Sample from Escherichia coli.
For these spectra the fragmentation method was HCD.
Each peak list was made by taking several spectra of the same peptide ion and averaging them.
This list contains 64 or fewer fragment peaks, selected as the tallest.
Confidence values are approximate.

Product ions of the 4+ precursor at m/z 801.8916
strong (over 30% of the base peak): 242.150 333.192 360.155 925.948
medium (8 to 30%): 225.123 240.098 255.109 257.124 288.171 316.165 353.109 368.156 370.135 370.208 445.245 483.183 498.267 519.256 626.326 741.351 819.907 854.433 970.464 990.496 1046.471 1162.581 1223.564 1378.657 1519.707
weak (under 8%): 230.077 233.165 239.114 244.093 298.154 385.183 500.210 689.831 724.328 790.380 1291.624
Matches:
1. IQQQQDIDNGTLPDFISETASIRDADWK (99%)
Mods: none
Molecular formula: C138H214N38O50
Share of listed intensity explained: 75%
Cleavages seen: 15 of 27
From protein: Malate synthase A (aceB, P08997)
Position in protein: 52-79
Protein's organism: Escherichia coli
Residues whose order the peaks leave open: I1-Q2, D8-L12, P13-D14, F15-I16, T19-A20, S21-I22, R23-D24, A25-D26, W27-K28
Identified fragments:
- 333.192: y2
- 519.256: y4
- 790.380: y6
- 990.496: y8
- 1162.581: y10
- 1291.624: y11
- 1378.657: y12
- 689.831: y12(2+)
- 819.907: y14(2+)
- 925.948: y16(2+)
- 242.150: b2
- 370.208: b3
- 498.267: b4
- 626.326: b5
- 741.351: b6
- 854.433: b7
- 316.165: y2-NH3
- 225.123: b2-NH3
- 724.328: b6-NH3
- 1223.564: b11-H2O
- 230.077: int(DN)
- 244.093: int(QD)
- 257.124: int(QQ)
- 360.155: int(PDF)
- 385.183: int(QQQ)
- 500.210: int(QQQD)